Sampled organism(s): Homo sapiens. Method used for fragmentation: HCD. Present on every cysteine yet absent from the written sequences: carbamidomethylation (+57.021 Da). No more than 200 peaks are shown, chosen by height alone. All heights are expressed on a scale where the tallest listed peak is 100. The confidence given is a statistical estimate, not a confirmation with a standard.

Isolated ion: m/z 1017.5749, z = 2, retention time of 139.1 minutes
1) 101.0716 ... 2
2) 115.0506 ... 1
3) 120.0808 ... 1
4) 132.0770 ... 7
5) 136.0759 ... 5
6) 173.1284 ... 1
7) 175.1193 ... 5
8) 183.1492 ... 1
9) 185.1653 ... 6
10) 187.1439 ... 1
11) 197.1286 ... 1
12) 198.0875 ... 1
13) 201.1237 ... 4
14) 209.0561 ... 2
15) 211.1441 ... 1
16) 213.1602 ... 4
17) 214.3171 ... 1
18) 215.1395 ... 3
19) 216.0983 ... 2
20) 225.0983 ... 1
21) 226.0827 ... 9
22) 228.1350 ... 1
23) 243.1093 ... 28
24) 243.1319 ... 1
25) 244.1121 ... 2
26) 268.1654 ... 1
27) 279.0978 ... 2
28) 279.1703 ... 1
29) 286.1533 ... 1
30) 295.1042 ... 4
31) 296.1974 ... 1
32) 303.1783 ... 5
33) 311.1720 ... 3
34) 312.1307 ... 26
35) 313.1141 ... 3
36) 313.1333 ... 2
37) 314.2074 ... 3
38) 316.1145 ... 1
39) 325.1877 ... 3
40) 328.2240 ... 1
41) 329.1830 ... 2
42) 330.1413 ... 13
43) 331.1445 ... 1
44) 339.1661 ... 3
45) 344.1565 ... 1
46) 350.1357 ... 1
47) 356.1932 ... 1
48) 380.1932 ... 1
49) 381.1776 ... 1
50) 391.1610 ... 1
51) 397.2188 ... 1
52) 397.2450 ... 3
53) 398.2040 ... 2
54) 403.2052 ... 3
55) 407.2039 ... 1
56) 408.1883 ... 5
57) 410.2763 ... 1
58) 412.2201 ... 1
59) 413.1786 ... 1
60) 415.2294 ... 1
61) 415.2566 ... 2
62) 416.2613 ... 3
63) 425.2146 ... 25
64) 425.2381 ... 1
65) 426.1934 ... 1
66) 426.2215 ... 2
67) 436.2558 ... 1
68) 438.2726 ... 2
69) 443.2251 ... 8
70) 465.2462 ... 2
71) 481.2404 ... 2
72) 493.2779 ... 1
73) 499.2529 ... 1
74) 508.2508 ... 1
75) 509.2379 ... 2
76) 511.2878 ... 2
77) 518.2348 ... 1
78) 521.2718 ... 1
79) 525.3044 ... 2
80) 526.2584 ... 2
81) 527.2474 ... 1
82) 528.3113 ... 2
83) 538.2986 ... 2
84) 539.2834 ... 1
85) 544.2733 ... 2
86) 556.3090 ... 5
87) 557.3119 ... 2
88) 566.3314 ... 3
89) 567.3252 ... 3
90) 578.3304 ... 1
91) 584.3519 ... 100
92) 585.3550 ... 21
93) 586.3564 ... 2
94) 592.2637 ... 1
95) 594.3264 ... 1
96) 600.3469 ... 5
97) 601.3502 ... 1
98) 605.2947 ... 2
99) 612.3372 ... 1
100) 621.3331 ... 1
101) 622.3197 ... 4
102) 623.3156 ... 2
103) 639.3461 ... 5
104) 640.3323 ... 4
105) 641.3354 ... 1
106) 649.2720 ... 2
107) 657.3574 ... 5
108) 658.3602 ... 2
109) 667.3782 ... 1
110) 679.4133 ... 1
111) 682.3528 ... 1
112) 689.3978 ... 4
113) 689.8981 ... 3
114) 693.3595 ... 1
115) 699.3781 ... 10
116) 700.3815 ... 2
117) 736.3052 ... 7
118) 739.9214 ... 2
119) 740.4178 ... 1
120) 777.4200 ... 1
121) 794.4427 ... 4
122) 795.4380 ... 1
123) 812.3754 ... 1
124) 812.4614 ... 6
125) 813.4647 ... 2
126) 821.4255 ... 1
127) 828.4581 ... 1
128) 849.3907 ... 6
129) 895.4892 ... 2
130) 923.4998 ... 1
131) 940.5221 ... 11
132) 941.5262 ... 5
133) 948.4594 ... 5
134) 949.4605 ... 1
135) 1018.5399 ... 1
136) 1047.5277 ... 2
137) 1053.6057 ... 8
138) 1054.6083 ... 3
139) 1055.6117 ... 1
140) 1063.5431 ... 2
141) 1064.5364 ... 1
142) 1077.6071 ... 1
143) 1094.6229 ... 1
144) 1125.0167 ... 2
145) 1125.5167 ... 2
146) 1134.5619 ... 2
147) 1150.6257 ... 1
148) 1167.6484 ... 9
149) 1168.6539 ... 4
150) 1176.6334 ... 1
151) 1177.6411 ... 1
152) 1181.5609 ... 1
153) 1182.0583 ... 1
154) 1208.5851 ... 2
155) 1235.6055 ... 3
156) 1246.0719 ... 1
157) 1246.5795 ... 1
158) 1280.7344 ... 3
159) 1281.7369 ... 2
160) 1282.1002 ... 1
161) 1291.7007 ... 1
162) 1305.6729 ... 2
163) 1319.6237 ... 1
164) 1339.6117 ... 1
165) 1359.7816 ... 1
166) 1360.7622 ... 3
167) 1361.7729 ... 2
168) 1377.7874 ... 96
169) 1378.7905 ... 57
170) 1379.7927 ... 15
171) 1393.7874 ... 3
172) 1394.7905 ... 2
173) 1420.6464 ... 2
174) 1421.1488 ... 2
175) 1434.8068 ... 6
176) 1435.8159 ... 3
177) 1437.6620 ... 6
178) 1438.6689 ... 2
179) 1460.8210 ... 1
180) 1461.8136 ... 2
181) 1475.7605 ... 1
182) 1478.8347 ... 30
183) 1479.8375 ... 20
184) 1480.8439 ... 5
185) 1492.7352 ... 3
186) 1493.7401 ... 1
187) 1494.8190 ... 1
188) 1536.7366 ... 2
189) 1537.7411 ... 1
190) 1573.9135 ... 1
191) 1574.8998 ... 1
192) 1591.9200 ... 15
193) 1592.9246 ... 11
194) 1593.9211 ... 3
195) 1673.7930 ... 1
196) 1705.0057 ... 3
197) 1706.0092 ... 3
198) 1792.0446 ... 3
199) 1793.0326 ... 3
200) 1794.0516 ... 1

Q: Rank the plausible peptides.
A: NQSLLTPLNLQIDPAIQR
Estimated confidence: high
Competing matches: none

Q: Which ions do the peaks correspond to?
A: 101.0716 imm Q | 173.1284 internal SL-CO | 175.1193 y1 | 183.1492 internal PL-CO | 187.1439 internal LT-CO | 197.1286 internal LT-H2O | 198.0875 internal QS-H2O | 201.1237 internal SL | 211.1441 internal PL | 215.1395 internal LT | 216.0983 internal QS | 225.0983 b2-H2O | 226.0827 b2-NH3 | 228.1350 internal LN | 243.1093 b2 | 244.1121 b2 iso1 | 286.1533 y2-NH3 | 296.1974 internal SLL-H2O | 303.1783 y2 | 311.1720 internal QSL-H2O | 312.1307 b3-H2O | 313.1141 b3-NH3 | 313.1333 b3-H2O iso1 | 314.2074 internal SLL | 325.1877 internal PLN | 328.2240 internal LLT | 329.1830 internal QSL | 330.1413 b3 | 331.1445 b3 iso1 | 356.1932 internal NLQ | 415.2294 a4 | 415.2566 internal SLLT | 416.2613 y3 | 425.2146 b4-H2O | 426.2215 b4-H2O iso1 | 438.2726 internal PLNL | 443.2251 b4 | 528.3113 a5 | 538.2986 b5-H2O | 539.2834 b5-NH3 | 556.3090 b5 | 557.3119 b5 iso1 | 566.3314 internal PLNLQ | 567.3252 y5-NH3 | 584.3519 y5 | 585.3550 y5 iso1 | 586.3564 y5 iso2 | 639.3461 b6-H2O | 640.3323 b6-NH3 | 641.3354 b6-NH3 iso1 | 657.3574 b6 | 658.3602 b6 iso1 | 679.4133 internal PLNLQI | 682.3528 y6-NH3 | 689.3978 y12++ | 689.8981 y12++ iso1 | 699.3781 y6 | 700.3815 y6 iso1 | 739.9214 y13++ | 740.4178 y13++ iso1 | 812.4614 y7 | 813.4647 y7 iso1 | 923.4998 y8-NH3 | 940.5221 y8 | 941.5262 y8 iso1 | 1053.6057 y9 | 1054.6083 y9 iso1 | 1055.6117 y9 iso2 | 1094.6229 b10 | 1150.6257 y10-NH3 | 1167.6484 y10 | 1168.6539 y10 iso1 | 1280.7344 y11 | 1281.7369 y11 iso1 | 1359.7816 y12-H2O | 1360.7622 y12-NH3 | 1361.7729 y12-NH3 iso1 | 1377.7874 y12 | 1378.7905 y12 iso1 | 1379.7927 y12 iso2 | 1460.8210 y13-H2O | 1461.8136 y13-NH3 | 1478.8347 y13 | 1479.8375 y13 iso1 | 1480.8439 y13 iso2 | 1573.9135 y14-H2O | 1574.8998 y14-NH3 | 1591.9200 y14 | 1592.9246 y14 iso1 | 1593.9211 y14 iso2 | 1705.0057 y15 | 1706.0092 y15 iso1 | 1792.0446 y16 | 1793.0326 y16 iso1

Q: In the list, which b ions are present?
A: b2, b3, b4, b5, b6 and b10.